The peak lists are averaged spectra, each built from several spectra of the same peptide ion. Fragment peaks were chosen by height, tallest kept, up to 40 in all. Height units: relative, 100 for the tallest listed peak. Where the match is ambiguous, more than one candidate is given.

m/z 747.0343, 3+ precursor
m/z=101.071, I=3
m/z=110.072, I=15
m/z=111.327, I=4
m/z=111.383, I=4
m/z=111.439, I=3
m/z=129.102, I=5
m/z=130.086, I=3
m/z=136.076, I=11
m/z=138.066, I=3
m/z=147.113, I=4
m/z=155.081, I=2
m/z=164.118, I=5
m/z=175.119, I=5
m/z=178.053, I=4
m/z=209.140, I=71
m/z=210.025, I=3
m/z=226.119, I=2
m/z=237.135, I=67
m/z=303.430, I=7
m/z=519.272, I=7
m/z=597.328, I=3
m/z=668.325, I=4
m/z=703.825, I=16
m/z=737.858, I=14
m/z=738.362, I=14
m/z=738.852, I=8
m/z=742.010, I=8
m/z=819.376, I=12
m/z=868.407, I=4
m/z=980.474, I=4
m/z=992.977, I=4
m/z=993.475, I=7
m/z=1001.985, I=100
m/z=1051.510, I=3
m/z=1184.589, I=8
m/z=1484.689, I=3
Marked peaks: [(175.12, "y1 +R"), (519.27, "y4 +VNM"), (819.38, "y7 +GQD"), (703.83, "y13^2"), (868.41, "y16^2 +TLD"), (1001.99, "y19^2 +PGI"), (668.33, "y19^3"), (1051.51, "y20^2 +V"), (237.14, "b2 +HV"), (992.98, "y19-H2O^2"), (993.48, "y19-NH3^2"), (209.14, "a2"), (155.08, "int(PG)"), (597.33, "int(PGITLD)"), (101.07, "Q immonium"), (110.07, "H immonium")]
Top hit: HVPGITLDGTGRTN(deam)GQDVNMR - strong, 90%
Share of listed intensity explained: 73%; Bonds covered: 7 of 20; Order taken from the database: P3-I5, T6-D8, G9-N14, G15-D17, V18-M20

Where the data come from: In terms of species, the sample is from Escherichia coli. The data were collected using HCD fragmentation.